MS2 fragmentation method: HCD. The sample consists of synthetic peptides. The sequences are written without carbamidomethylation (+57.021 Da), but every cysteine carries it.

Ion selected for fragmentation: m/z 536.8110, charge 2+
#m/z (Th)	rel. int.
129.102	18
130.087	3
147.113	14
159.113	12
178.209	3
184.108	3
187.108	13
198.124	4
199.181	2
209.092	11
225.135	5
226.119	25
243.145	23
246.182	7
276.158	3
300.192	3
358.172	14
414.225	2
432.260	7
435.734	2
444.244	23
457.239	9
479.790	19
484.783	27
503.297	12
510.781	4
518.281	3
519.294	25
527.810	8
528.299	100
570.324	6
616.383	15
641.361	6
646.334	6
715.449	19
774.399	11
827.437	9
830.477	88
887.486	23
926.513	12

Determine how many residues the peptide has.
The peptide is 9 residues long.

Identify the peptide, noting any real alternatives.
NKDVLAWVK, confident

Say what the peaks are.
129.102 y1-H2O; 130.087 y1-NH3; 147.113 y1; 225.135 b2-H2O; 226.119 b2-NH3; 243.145 b2; 246.182 y2; 358.172 b3; 414.225 b7++; 432.260 y3; 457.239 b4; 479.790 y8++; 503.297 y4; 527.810 p-H2O++; 528.299 p-NH3++; 570.324 b5; 616.383 y5; 641.361 b6; 715.449 y6; 827.437 b7; 830.477 y7; 926.513 b8
Probable co-eluting peptide: SVLQQLEEK [z=2] - 187.108 b2; 276.158 y2; 300.192 b3; 518.281 y4; 774.399 y6; 887.486 y7